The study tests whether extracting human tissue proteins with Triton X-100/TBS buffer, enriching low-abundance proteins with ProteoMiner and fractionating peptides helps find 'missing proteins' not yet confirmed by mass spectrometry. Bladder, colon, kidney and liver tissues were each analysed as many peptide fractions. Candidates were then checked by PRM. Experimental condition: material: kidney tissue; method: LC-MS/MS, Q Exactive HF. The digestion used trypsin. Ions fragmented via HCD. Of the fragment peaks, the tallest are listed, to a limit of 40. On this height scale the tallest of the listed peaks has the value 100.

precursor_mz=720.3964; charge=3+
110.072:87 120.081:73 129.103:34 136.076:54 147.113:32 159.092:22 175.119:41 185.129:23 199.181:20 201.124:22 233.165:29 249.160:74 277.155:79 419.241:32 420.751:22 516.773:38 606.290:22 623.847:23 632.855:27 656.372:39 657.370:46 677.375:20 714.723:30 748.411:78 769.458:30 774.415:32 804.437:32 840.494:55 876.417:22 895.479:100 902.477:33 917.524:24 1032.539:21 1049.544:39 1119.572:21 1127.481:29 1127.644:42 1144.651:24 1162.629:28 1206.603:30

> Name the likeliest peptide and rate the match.
RLDSALLALSSHFAQVQFR
Confidence: very high

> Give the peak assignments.
y1+	175.12
y5+	677.38
y6+	748.41
y7+	895.48
y8+	1032.54
y8++	516.77
y9+	1119.57
y10+	1206.60
b6+	656.37
b7+	769.46
b8+	840.49
b8++	420.75
b11+	1127.64
b12++	632.86
b12-H2O++	623.85
precursor-NH3+++	714.72
AL internal	185.13
LS internal	201.12
imm. H	110.07
imm. F	120.08